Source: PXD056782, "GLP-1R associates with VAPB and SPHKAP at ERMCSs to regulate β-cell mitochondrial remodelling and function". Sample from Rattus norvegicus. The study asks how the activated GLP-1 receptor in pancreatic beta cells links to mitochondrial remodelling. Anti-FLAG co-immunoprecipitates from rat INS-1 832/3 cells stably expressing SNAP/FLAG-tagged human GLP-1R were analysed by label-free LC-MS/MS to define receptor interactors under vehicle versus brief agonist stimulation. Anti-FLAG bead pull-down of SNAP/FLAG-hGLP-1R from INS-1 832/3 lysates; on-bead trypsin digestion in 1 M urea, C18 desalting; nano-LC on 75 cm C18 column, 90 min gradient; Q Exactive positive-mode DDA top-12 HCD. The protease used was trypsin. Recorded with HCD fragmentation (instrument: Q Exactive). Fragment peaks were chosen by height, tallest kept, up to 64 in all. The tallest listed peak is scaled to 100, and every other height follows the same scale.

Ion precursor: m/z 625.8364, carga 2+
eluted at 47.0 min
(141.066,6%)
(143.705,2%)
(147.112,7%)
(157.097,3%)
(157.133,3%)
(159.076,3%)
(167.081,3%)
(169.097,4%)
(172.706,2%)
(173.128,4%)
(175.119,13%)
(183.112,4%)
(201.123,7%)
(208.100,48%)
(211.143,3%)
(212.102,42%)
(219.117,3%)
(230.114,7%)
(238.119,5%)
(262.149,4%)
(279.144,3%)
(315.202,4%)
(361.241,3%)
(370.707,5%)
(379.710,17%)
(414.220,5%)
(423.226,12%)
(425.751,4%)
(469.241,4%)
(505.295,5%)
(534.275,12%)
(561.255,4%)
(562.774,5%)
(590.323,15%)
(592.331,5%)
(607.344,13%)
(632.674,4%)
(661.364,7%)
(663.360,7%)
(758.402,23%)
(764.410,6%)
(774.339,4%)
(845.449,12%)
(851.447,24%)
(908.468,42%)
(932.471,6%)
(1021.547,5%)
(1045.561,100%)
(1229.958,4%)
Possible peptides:
  GTALGSTASGSITK (good)
Theoretical neutral mass: 1249.6514 Da | Error: +5.5 ppm | Share of listed intensity explained: 31% | Organism: Rattus norvegicus | Residues the ladder does not order: G1-T2, G10-S11, I12-T13
Peak identities:
(141.066,6%) [b2-18]
(143.705,2%) [?]
(147.112,7%) [y1]
(157.097,3%) [?]
(157.133,3%) [?]
(159.076,3%) [b2]
(167.081,3%) [?]
(169.097,4%) [?]
(172.706,2%) [?]
(173.128,4%) [?]
(175.119,13%) [?]
(183.112,4%) [?]
(201.123,7%) [?]
(208.100,48%) [?]
(211.143,3%) [?]
(212.102,42%) [b3-18]
(219.117,3%) [?]
(230.114,7%) [b3]
(238.119,5%) [?]
(262.149,4%) [?]
(279.144,3%) [?]
(315.202,4%) [?]
(361.241,3%) [y3]
(370.707,5%) [?]
(379.710,17%) [?]
(414.220,5%) [?]
(423.226,12%) [?]
(425.751,4%) [?]
(469.241,4%) [b6-18]
(505.295,5%) [y5]
(534.275,12%) [?]
(561.255,4%) [?]
(562.774,5%) [?]
(590.323,15%) [?]
(592.331,5%) [y6]
(607.344,13%) [?]
(632.674,4%) [?]
(661.364,7%) [?]
(663.360,7%) [y7]
(758.402,23%) [?]
(764.410,6%) [y8]
(774.339,4%) [?]
(845.449,12%) [?]
(851.447,24%) [y9]
(908.468,42%) [y10]
(932.471,6%) [?]
(1021.547,5%) [y11]
(1045.561,100%) [?]
(1229.958,4%) [?]